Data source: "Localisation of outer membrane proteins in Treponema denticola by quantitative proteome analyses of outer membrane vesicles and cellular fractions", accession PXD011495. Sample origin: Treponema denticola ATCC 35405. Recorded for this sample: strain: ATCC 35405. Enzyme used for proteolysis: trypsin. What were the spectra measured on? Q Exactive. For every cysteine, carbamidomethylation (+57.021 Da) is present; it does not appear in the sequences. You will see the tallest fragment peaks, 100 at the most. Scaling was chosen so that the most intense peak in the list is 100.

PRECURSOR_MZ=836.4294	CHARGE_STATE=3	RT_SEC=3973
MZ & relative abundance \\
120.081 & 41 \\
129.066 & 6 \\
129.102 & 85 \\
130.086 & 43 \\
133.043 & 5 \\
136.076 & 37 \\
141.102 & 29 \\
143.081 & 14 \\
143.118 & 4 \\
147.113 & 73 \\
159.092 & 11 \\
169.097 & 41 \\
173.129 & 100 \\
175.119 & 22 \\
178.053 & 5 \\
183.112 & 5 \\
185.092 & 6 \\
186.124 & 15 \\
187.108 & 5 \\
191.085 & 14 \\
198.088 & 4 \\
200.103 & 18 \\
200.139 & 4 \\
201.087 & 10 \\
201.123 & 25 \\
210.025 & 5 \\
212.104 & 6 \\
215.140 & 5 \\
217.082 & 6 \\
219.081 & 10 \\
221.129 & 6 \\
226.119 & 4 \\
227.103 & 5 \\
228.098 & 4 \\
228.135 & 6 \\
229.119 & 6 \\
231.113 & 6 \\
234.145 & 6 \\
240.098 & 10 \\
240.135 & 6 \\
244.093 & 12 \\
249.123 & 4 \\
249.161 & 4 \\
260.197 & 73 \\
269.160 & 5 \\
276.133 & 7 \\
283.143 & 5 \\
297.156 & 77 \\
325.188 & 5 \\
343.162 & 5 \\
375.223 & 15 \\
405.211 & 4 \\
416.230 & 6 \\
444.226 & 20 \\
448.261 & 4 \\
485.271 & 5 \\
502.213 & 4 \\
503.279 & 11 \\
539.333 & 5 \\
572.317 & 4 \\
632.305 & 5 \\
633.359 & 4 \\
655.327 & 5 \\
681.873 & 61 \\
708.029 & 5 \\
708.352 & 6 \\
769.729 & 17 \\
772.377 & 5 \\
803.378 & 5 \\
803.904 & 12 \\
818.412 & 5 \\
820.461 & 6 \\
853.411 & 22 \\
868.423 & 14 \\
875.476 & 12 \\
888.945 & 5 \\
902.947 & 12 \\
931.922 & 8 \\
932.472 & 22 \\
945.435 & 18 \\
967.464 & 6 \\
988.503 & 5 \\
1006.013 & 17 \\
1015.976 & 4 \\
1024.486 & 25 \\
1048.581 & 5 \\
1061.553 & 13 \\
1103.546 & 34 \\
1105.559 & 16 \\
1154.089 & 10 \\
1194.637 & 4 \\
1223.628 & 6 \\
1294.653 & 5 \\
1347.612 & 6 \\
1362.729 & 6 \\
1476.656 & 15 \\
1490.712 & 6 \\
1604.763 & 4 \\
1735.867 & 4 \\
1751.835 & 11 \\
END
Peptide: SLPAQFKEEDIRFETNVQDLK
Reliability: confident, 99%
Precursor error: -1.6 ppm; Cleavages seen: 11 of 20; Taxon: Treponema denticola
Interpreted peaks:
147.113	y1
260.197	y2
375.223	y3
503.279	y4
1362.729	y11
681.873	y11(2+)
803.904	y13(2+)
1735.867	y14
868.423	y14(2+)
932.472	y15(2+)
1006.013	y16(2+)
1105.559	y18(2+)
1154.089	y19(2+)
769.729	y19(3+)
201.123	b2
129.102	y1-H2O
130.086	y1-NH3
485.271	y4-H2O
183.112	b2-H2O
173.129	a2
297.156	internal PAQ
343.162	internal VQD
405.211	internal FKE
444.226	internal PAQF
502.213	internal KEED
572.317	internal PAQFK
120.081	immonium F